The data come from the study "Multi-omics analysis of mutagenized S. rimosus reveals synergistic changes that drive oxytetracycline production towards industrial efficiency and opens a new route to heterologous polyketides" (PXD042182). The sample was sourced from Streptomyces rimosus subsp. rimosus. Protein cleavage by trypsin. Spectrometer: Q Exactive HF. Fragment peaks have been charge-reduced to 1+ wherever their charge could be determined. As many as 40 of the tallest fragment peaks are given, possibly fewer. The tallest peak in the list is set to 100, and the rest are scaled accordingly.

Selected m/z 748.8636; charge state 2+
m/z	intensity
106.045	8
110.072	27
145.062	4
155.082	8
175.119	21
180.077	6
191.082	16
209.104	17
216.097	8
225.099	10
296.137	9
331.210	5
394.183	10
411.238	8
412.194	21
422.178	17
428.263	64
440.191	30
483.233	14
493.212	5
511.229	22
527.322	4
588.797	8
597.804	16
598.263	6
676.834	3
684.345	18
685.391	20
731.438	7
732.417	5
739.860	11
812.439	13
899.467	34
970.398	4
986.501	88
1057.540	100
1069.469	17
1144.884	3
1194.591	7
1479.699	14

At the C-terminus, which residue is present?
Arginine, R.

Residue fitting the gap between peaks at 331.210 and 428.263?
The residue matching the gap of 97.053 is proline (P), residue mass 97.053.

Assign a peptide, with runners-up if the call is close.
SGASHASSGNNVPGVR
Posterior probability: 99%

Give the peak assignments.
110.072: imm. H, 145.062: b2, 155.082: internal PG, 175.119: y1, 209.104: internal HA, 216.097: b3, 225.099: internal SH, 296.137: internal ASH, 331.210: y3, 411.238: y4-NH3, 412.194: a5, 422.178: b5-H2O, 428.263: y4, 440.191: b5, 483.233: a6, 493.212: b6-H2O, 511.229: b6, 588.797: y12-H2O²⁺, 597.804: y12²⁺, 598.263: b7, 676.834: y14²⁺, 739.860: p-H2O²⁺, 812.439: y8, 899.467: y9, 970.398: b11, 986.501: y10, 1057.540: y11, 1069.469: b12, 1194.591: y12

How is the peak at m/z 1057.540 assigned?
The ion y11 accounts for m/z 1057.540: the last 11 residues (ASSGNNVPGVR), charge 1+.

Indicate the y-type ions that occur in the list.
y1, y3, y4, y8, y9, y10, y11, y12 and y14.

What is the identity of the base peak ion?
The signal at m/z 1057.540 is annotated y11: the last 11 residues (ASSGNNVPGVR), charge 1+.